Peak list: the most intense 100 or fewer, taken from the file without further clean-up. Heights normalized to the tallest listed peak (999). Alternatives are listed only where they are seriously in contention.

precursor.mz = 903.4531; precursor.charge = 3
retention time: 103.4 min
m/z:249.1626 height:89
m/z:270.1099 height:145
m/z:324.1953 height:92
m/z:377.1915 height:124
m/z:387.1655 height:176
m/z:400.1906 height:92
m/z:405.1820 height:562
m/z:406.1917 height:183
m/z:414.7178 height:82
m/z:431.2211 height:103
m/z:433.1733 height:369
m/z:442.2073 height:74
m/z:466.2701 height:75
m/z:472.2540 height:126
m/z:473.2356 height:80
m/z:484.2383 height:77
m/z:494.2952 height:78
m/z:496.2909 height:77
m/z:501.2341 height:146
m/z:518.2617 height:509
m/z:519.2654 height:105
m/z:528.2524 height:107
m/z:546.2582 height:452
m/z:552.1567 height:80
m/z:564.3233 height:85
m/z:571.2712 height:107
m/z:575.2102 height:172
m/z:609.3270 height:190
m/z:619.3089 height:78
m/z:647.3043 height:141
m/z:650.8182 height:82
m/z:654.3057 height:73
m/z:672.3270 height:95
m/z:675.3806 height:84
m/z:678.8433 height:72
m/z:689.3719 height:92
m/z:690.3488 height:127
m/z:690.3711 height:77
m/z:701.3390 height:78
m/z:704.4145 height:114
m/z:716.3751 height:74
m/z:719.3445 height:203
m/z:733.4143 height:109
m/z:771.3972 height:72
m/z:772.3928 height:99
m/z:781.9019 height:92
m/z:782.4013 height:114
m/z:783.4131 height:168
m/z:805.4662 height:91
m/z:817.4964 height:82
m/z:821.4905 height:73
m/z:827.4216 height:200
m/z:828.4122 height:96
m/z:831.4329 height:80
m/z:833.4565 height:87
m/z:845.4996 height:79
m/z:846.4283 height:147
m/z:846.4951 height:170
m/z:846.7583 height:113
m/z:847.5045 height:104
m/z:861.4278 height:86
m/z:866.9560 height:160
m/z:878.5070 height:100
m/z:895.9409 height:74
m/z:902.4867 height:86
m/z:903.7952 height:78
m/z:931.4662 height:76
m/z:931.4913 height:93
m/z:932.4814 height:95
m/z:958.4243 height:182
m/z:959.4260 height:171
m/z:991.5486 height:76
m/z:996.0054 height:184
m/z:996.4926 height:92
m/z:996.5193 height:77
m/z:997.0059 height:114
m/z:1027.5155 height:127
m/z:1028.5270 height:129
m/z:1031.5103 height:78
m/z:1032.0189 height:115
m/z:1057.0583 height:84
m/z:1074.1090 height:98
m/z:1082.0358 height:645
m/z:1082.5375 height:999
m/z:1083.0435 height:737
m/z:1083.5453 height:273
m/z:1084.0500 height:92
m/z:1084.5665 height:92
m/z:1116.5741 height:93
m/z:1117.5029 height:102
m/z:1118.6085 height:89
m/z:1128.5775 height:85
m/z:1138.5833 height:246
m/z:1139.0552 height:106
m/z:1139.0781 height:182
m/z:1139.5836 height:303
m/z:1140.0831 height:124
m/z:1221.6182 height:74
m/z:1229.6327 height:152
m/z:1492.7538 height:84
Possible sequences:
- DGPYITAEEAVAVYTTTVHWLESR (0.99)
PTMs: none
Monoisotopic mass: 2707.3130 Da
Precursor mass error: +9.0 ppm
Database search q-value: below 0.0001
Order not shown by the fragments: D1-P3, A12-Y14, T17-V18, W20-R24
Peaks accounted for: 1082.5375 -> y19 2+ M+1, 1083.0435 -> y19 2+ M+2, 1082.0358 -> y19 2+, 518.2617 -> a5, 546.2582 -> b5, 433.1733 -> b4, 1139.5836 -> y20 2+ M+2, 1083.5453 -> y19 2+ M+3, 1138.5833 -> y20 2+, 827.4216 -> y6, 996.0054 -> y17 2+, 958.4243 -> b9-H2O, 1139.0781 -> y20 2+ M+1, 959.4260 -> b9-H2O M+1, 866.9560 -> y15 2+, 1229.6327 -> y10, 270.1099 -> b3, 647.3043 -> b6, 1028.5270 -> y8 M+1, 690.3488 -> y5, 1027.5155 -> y8, 1140.0831 -> y20 2+ M+3, 1032.0189 -> y18 2+ M+1, 782.4013 -> y13 2+ M+1, 528.2524 -> b5-H2O, 519.2654 -> a5 M+1, 781.9019 -> y13 2+, 1128.5775 -> y9, 831.4329 -> y14 2+, 619.3089 -> a6, 1031.5103 -> y18 2+, 931.4662 -> y16 2+

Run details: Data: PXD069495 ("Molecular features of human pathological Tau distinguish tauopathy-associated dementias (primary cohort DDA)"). Sample origin: Homo sapiens. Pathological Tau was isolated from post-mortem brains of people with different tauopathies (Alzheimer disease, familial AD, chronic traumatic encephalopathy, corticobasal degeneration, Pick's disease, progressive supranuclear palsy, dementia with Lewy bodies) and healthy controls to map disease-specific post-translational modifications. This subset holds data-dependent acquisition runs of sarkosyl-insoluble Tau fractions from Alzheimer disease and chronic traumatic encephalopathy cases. Cleavage enzyme: trypsin. Measurements were performed with timsTOF Pro as the instrument.